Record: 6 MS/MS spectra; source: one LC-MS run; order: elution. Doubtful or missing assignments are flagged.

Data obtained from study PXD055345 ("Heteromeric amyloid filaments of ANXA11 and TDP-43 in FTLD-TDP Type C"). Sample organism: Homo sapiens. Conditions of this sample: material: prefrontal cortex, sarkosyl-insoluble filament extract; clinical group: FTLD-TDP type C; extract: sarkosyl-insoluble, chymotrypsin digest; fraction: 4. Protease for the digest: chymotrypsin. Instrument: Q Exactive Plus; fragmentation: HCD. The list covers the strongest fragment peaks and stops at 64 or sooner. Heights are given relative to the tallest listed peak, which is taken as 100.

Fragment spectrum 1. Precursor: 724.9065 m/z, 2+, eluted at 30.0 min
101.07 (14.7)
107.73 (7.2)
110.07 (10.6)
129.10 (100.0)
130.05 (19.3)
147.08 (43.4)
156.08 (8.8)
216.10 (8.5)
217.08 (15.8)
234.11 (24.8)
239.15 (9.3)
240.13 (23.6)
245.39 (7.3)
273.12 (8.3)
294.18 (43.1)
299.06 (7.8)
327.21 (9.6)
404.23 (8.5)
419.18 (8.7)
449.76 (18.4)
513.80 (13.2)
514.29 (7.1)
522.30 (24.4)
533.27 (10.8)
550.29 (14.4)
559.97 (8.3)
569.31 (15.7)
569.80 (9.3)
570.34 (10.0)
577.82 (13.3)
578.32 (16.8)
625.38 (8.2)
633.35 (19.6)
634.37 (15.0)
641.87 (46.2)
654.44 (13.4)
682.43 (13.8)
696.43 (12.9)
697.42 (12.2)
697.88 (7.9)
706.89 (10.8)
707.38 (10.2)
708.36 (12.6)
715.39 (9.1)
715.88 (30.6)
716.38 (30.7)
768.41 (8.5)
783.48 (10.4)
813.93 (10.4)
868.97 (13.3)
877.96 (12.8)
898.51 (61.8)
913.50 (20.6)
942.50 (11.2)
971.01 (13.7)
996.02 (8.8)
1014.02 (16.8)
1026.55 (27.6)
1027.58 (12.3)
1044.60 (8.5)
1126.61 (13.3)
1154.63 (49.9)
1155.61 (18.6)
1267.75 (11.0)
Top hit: GLRKNITDQQKF selected as M+1
Estimated probability: 0.99
Modified residues: none
Share of listed intensity explained: 41%
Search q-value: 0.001
Peak annotations:
m/z 294.18: y2
m/z 550.29: y4
m/z 327.21: b3
m/z 682.43: b6
m/z 783.48: b7
m/z 898.51: b8
m/z 449.76: b8^2
m/z 513.80: b9^2
m/z 1154.63: b10
m/z 577.82: b10^2
m/z 641.87: b11^2
m/z 404.23: y3-18
m/z 533.27: y4-17
m/z 569.31: b10-17^2
m/z 633.35: b11-17^2
m/z 654.44: a6
m/z 715.39: precursor-18^2
m/z 715.88: precursor-17^2
m/z 101.07: imm. Q
m/z 578.32: b10^2 iso1
m/z 716.38: precursor-17^2 iso1

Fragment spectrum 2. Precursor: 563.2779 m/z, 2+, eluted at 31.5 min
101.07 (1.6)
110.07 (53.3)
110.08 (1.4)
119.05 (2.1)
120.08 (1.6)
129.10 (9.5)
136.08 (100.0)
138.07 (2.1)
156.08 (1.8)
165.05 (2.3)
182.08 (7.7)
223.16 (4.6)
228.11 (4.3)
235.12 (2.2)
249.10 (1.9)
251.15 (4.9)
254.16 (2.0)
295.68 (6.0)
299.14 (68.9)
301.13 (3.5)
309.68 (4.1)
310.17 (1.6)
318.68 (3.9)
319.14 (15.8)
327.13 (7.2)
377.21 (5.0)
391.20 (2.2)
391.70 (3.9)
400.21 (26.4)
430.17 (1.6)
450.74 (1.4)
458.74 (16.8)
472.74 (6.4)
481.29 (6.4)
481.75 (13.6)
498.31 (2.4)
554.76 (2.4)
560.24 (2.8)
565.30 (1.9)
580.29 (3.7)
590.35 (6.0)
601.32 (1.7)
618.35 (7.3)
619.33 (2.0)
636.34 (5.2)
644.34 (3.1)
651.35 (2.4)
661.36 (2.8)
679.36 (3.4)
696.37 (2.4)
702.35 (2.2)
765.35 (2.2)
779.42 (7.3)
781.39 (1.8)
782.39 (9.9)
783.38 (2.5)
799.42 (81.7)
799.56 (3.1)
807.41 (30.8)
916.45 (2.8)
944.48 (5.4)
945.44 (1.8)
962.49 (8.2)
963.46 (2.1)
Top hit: YYPRVQHY
Estimated probability: 0.99
Modified residues: none
Share of listed intensity explained: 78%
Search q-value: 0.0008
Peptide ends: one end was not made by the enzyme
Peak annotations:
m/z 182.08: y1
m/z 319.14: y2
m/z 799.42: y6
m/z 400.21: y6^2
m/z 962.49: y7
m/z 481.75: y7^2
m/z 327.13: b2
m/z 580.29: b4
m/z 679.36: b5
m/z 807.41: b6
m/z 944.48: b7
m/z 472.74: b7^2
m/z 301.13: y2-18
m/z 430.17: y3-17
m/z 782.39: y6-17
m/z 391.70: y6-17^2
m/z 299.14: a2
m/z 779.42: a6
m/z 254.16: int PR
m/z 481.29: int PRVQ
m/z 618.35: int PRVQH
m/z 101.07: imm. Q
m/z 110.07: imm. H
m/z 136.08: imm. Y

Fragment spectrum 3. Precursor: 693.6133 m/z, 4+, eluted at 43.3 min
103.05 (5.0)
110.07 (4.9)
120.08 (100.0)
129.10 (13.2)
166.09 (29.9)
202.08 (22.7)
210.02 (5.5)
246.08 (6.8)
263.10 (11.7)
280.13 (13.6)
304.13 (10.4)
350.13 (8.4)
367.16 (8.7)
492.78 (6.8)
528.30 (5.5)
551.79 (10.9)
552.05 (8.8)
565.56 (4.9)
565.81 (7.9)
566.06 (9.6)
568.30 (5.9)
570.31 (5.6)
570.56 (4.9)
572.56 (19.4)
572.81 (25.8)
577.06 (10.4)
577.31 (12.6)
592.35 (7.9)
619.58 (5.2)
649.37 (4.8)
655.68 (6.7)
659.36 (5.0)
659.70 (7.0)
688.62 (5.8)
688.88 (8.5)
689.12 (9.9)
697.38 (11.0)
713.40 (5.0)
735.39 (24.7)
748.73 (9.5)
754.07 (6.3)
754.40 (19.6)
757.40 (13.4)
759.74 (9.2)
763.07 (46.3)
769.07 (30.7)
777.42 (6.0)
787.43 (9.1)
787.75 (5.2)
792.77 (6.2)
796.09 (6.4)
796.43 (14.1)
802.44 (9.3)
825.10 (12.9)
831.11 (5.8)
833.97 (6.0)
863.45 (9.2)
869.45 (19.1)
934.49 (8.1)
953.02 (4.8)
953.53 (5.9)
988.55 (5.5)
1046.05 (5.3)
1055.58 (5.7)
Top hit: GSKNRTIGVAAKNQQITHANNTVSNF selected as M+1
Estimated probability: 0.80
Lower-ranked matches: GSKNRTIGVAAKNQQITHAN[Deamidated]NTVSNF (0.15)
The 1 Da shift has two readings: isotope or deamidation.
Peak annotations (best match):
m/z 166.09: y1
m/z 280.13: y2
m/z 367.16: y3
m/z 492.78: b10^2
m/z 1055.58: b11
m/z 528.30: b11^2
m/z 592.35: b12^2
m/z 649.37: b13^2
m/z 713.40: b14^2
m/z 777.42: b15^2
m/z 833.97: b16^2
m/z 953.02: b18^2
m/z 988.55: b19^2
m/z 659.36: b19^3
m/z 697.38: b20^3
m/z 735.39: b21^3
m/z 769.07: b22^3
m/z 831.11: b24^3
m/z 263.10: y2-17
m/z 350.13: y3-17
m/z 202.08: int SN
m/z 110.07: imm. H
m/z 120.08: imm. F
m/z 659.70: b19^3 iso1

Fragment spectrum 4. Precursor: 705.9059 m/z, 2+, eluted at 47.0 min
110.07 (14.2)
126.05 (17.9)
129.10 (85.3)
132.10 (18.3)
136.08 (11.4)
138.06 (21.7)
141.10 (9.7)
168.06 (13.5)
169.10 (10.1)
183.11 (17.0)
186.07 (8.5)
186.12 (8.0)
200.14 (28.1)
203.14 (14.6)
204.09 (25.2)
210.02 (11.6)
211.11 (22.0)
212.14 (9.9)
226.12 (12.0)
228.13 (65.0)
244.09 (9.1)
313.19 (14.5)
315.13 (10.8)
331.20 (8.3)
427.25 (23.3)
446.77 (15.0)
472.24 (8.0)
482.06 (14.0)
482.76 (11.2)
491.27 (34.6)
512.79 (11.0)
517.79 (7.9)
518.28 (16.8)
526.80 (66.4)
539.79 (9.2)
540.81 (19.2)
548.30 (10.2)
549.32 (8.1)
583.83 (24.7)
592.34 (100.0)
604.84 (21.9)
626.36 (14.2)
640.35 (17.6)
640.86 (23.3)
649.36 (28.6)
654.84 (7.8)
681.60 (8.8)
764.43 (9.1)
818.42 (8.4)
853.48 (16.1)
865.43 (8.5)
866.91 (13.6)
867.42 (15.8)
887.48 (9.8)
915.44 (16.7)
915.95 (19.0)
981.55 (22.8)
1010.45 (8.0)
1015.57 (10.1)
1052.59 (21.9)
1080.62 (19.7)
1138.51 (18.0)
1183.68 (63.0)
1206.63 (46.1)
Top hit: INPAKRITADQAL
Estimated probability: 0.99
Modified residues: none
Share of listed intensity explained: 39%
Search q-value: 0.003
Peptide ends: one end was not made by the enzyme
Peak annotations:
m/z 132.10: y1
m/z 203.14: y2
m/z 331.20: y3
m/z 1015.57: y9
m/z 1183.68: y11
m/z 592.34: y11^2
m/z 649.36: y12^2
m/z 228.13: b2
m/z 1080.62: b10
m/z 540.81: b10^2
m/z 604.84: b11^2
m/z 640.35: b12^2
m/z 313.19: y3-18
m/z 583.83: y11-17^2
m/z 640.86: y12-17^2
m/z 211.11: b2-17
m/z 200.14: a2
m/z 315.13: int ADQ

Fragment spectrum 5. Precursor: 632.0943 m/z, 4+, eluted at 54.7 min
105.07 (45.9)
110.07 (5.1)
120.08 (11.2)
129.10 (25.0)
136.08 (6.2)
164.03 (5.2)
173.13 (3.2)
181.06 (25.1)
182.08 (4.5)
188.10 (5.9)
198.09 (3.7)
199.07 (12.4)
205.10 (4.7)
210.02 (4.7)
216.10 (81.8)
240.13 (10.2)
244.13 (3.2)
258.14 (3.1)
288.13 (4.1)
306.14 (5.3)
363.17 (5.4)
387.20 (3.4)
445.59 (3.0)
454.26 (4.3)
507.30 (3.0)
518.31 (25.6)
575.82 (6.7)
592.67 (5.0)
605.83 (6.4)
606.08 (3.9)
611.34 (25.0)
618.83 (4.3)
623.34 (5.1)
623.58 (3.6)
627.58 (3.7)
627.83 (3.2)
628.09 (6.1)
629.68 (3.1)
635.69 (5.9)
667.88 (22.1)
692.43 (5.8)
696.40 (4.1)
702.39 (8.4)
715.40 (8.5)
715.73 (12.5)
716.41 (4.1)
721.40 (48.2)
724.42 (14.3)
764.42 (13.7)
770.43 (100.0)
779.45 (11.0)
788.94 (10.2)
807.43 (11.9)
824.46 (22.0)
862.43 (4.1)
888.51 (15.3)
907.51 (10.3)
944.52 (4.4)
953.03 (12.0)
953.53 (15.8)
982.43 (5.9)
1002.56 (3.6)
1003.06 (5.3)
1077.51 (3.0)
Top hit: SQFGTVEKAEIIADKQSGKKRGF selected as M+1
Estimated probability: 0.99
Modified residues: none
Share of listed intensity explained: 69%
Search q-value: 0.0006
Peak annotations:
m/z 507.30: y4
m/z 779.45: y7
m/z 907.51: y8
m/z 454.26: y8^2
m/z 518.31: y9^2
m/z 575.82: y10^2
m/z 611.34: y11^2
m/z 667.88: y12^2
m/z 445.59: y12^3
m/z 724.42: y13^2
m/z 788.94: y14^2
m/z 824.46: y15^2
m/z 888.51: y16^2
m/z 592.67: y16^3
m/z 953.03: y17^2
m/z 635.69: y17^3
m/z 702.39: y19^3
m/z 721.40: y20^3
m/z 770.43: y21^3
m/z 216.10: b2
m/z 363.17: b3
m/z 1077.51: b10
m/z 205.10: y2-18
m/z 944.52: y17-17^2
m/z 198.09: b2-18
m/z 199.07: b2-17
m/z 188.10: a2
m/z 627.58: precursor-17^4
m/z 240.13: int EK-18
m/z 244.13: int DK
m/z 258.14: int EK
m/z 288.13: int FGT-18
m/z 306.14: int FGT
m/z 120.08: imm. F
m/z 627.83: precursor-17^4 iso1
m/z 953.53: y17^2 iso1

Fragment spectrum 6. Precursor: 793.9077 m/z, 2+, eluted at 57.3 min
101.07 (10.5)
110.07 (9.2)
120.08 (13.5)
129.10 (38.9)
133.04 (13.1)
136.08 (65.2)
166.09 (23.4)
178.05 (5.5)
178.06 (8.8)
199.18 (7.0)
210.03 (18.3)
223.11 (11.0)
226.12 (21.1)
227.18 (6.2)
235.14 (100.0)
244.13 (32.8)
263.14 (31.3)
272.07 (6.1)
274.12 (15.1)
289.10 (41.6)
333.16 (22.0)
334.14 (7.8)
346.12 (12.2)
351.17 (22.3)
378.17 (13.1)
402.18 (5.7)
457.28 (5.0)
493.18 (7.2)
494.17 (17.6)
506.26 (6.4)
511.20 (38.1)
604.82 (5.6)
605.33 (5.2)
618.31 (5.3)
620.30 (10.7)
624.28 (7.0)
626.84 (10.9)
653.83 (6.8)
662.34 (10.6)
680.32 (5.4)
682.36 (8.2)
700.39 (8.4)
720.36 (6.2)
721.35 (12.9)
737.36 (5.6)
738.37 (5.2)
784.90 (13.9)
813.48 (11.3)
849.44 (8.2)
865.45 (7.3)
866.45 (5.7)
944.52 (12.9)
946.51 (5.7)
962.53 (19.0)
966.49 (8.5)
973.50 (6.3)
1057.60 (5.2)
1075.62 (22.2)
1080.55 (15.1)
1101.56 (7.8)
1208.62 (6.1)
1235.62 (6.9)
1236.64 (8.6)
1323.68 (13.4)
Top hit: YVDKNTKIIC[Carbamidomethyl]QGF selected as M+1
Estimated probability: 0.99
Modified residues: carbamidomethylation on C10
Share of listed intensity explained: 78%
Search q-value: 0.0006
Peak annotations:
m/z 166.09: y1
m/z 223.11: y2
m/z 351.17: y3
m/z 511.20: y4
m/z 624.28: y5
m/z 737.36: y6
m/z 865.45: y7
m/z 966.49: y8
m/z 1080.55: y9
m/z 604.82: y10^2
m/z 1323.68: y11
m/z 662.34: y11^2
m/z 263.14: b2
m/z 378.17: b3
m/z 506.26: b4
m/z 620.30: b5
m/z 721.35: b6
m/z 849.44: b7
m/z 962.53: b8
m/z 1075.62: b9
m/z 1235.62: b10
m/z 682.36: b11^2
m/z 333.16: y3-18
m/z 334.14: y3-17
m/z 493.18: y4-18
m/z 494.17: y4-17
m/z 653.83: y11-17^2
m/z 944.52: b8-18
m/z 1057.60: b9-18
m/z 235.14: a2
m/z 784.90: precursor-17^2
m/z 199.18: int II-28
m/z 227.18: int II
m/z 244.13: int DK
m/z 274.12: int IC[Carbamidomethyl]
m/z 289.10: int C[Carbamidomethyl]Q
m/z 346.12: int C[Carbamidomethyl]QG
m/z 402.18: int IC[Carbamidomethyl]Q
m/z 457.28: int NTKI
m/z 101.07: imm. Q
m/z 120.08: imm. F
m/z 133.04: imm. C(cam)
m/z 136.08: imm. Y